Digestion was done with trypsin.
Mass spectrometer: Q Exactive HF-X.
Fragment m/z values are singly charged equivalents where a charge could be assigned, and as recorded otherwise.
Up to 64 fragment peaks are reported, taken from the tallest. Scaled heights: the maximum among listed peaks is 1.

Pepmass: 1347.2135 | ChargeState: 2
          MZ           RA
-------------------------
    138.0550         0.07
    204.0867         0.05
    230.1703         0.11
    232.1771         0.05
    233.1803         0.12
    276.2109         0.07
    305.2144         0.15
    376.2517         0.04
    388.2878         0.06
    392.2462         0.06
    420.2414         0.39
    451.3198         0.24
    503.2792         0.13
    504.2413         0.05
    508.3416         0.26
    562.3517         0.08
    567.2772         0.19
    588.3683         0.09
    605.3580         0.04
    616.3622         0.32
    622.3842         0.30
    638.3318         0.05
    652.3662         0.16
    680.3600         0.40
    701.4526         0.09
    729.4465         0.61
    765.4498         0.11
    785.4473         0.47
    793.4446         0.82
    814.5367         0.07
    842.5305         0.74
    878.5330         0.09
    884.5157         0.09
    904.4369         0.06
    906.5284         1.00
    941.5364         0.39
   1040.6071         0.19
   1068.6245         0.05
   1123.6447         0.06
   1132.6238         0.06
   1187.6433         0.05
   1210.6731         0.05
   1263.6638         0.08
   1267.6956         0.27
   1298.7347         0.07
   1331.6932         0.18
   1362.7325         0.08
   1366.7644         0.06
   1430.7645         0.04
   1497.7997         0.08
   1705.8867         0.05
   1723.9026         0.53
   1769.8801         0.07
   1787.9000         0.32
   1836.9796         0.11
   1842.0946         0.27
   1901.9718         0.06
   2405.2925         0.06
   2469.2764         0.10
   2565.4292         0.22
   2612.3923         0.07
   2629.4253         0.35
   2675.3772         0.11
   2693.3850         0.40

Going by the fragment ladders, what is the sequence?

With m/z 1347.2135 and charge 2+, the precursor has a neutral mass of 2692.412 Da.

The y ions, taken from the C-terminus, build up from water plus a proton (19.018):
y1 451.3198: +432.3020 = K(+304.21)
y2 508.3416: +57.0218 = G
y3 622.3842: +114.0426 = N
y4 785.4473: +163.0631 = Y
y5 884.5157: +99.0684 = V
y6 941.5364: +57.0207 = G
y7 1040.6071: +99.0707 = V
y8 1187.6433: +147.0362 = M(+15.99)
y10 1331.6932: +144.0499 = a gap, perhaps G + S
y11 1430.7645: +99.0713 = V
y? 1787.9000: +357.1355 = residues left unassigned
What remains between the final y ion and the whole peptide (MH+)? 905.52 = residues left unassigned

Stepping through the b ions from the N-terminus, beginning from a proton (1.007):
b1 420.2414: +419.2341 = D with the terminal +304.21
b2 567.2772: +147.0358 = M(+15.99)
b3 680.3600: +113.0828 = L/I
b4 793.4446: +113.0846 = L/I
b5 906.5284: +113.0838 = L/I
b7 1132.6238: +226.0954 = a gap, perhaps E + P
b8 1263.6638: +131.0400 = M
b9 1362.7325: +99.0687 = V

That gives [TMTpro]-DM[Oxidation]LLL[226.0954]MV[144.0499]M[Oxidation]VGVYNGK[TMTpro]; these steps do not settle the rest. L = Leu or Ile.

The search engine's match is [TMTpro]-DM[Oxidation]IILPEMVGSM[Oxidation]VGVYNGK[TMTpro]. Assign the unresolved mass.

Gap 226.0954 -> PE (226.095)
Gap 144.0499 -> GS (144.053)
The whole peptide comes to 2692.414 Da, against 2692.412 measured.

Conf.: 0.99
Ion assignments:
ion	m/z
y1	451.32
y2	508.34
y3	622.38
y4	785.45
y5	884.52
y6	941.54
y7	1040.61
y8	1187.64
y10	1331.69
y11	1430.76
y14	1787.90
b1	420.24
b2	567.28
b3	680.36
b4	793.44
b5	906.53
b7	1132.62
b8	1263.66
b9	1362.73
y3-NH3	605.36
y8-CH4SO	1123.64
y9-CH4SO	1210.67
y10-CH4SO	1267.70
y11-CH4SO	1366.76
y12-CH4SO	1497.80
y14-CH4SO	1723.90
y14-H2O	1769.88
y15-CH4SO	1836.98
b2-CH4SO	503.28
b3-CH4SO	616.36
b4-CH4SO	729.45
b5-CH4SO	842.53
b7-CH4SO	1068.62
b9-CH4SO	1298.73
a1	392.25
a3	652.37
a4	765.45
a5	878.53
tag ion	305.21